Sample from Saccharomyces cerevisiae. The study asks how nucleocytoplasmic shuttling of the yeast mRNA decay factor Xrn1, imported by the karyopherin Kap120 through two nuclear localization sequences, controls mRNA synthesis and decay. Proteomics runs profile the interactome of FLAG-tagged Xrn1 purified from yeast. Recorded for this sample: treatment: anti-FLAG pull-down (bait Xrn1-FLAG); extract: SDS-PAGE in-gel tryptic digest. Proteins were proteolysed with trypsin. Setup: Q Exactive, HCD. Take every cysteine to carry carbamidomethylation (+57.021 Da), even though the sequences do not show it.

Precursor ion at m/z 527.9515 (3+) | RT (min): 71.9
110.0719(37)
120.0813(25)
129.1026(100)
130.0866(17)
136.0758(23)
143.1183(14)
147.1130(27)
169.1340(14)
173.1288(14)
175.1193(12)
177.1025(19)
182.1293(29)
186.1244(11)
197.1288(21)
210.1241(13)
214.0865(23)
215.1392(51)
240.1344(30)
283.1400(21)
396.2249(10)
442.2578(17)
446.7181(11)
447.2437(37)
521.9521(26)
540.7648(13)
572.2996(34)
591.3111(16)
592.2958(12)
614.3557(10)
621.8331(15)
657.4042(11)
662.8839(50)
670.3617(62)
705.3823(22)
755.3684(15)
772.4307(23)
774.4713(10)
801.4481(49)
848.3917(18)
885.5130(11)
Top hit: ELPVHAQRDEFLK, strong
Modified residues: none | Calculated mass: 1580.8311 Da | Explained intensity: 44% | Bonds covered: 4 of 12 | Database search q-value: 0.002 | Organism: Saccharomyces cerevisiae | Observed mass: 1580.833 Da
Fragment ions:
y1	147.1130
y9++	572.2996
y10++	621.8331
y11++	670.3617
y11+++	447.2437
y1-H2O	129.1026
y1-NH3	130.0866
a2	215.1392
precursor-H2O+++	521.9521
Imm-H	110.0719
Imm-F	120.0813